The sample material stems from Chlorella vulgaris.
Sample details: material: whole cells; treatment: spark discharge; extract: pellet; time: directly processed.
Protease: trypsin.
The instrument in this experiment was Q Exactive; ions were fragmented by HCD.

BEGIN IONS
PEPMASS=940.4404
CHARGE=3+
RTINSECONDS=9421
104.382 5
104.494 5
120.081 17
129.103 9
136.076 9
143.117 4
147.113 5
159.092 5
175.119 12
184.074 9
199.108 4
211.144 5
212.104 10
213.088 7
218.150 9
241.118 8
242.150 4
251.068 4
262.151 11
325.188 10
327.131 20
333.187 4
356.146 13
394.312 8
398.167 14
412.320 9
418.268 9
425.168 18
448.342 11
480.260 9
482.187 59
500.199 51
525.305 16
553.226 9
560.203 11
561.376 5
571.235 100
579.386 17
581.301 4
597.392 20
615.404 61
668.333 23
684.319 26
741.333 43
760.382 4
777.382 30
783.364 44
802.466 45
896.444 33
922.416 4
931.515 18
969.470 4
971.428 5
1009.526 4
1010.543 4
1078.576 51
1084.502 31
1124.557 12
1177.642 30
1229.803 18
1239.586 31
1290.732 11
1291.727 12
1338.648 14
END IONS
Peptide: IPNLSPEM[Oxidation]ADPDNAVDDLLDSTFASR
Match confidence: very strong, 99%
Other contenders: none
Modified residues: oxidation on M8; Elemental formula: C119H187N31O46S; Mass error: +0.9 ppm; Matched intensity: 29%; Cleavages seen: 17 of 25; Protein match: Glutamate decarboxylase (D9Q98_000232, A0A9D4Z1F6); Position in protein: 44-69; Measured neutral mass: 2818.299 Da; Stretches of unproven order: I1-P2, L4-S5, P6-A9, P11-A14
Fragment annotation: 783.36 = y7 | 896.44 = y8 | 1239.59 = y11 | 1084.50 = b10 | 668.33 = y6 | 327.13 = PDN internal | 120.08 = imm(F) | 525.31 = b5 | 398.17 = PDNA internal | 1338.65 = y12 | 175.12 = y1 | 1124.56 = y10 | 560.20 = PEM[Oxidation]AD internal | 262.15 = y2 | 325.19 = b3 | 480.26 = y4 | 211.14 = b2 | 333.19 = y3 | 1009.53 = y9 | 581.30 = y5 | 969.47 = b9